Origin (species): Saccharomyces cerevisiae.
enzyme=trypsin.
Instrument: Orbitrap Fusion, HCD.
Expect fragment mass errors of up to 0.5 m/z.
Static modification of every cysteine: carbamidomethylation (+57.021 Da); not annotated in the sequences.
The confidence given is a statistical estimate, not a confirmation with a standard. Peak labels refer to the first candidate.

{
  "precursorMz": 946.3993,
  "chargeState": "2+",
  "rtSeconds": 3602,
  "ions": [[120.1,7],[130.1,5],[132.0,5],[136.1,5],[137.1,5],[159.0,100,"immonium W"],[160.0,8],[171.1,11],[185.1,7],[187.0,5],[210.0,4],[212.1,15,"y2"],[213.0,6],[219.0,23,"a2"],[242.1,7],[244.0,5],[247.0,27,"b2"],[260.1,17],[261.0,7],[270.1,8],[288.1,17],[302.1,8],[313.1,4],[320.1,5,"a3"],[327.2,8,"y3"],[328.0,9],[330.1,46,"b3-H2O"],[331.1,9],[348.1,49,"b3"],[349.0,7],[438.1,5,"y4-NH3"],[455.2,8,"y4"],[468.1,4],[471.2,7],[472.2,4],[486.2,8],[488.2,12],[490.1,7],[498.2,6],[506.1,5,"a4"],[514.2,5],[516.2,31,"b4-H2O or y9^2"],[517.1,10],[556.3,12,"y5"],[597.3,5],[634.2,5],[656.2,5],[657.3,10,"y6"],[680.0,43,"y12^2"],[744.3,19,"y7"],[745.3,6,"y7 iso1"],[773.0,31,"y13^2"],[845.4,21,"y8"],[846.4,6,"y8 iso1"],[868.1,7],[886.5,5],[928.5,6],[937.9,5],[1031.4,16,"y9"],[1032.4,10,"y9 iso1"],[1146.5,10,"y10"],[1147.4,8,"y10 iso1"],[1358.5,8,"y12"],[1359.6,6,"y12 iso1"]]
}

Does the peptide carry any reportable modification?
Yes, it is modified: a heavy SILAC label on K16.

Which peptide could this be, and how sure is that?
1. DMTWPDDWTSTTQDGK[Label:13C(6)15N(2)] - 0.99

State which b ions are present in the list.
b2 and b3.

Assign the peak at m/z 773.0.
The peak at m/z 773.0 is the ion y13^2, which here means the last 13 residues (WPDDWTSTTQDGK), charge 2+.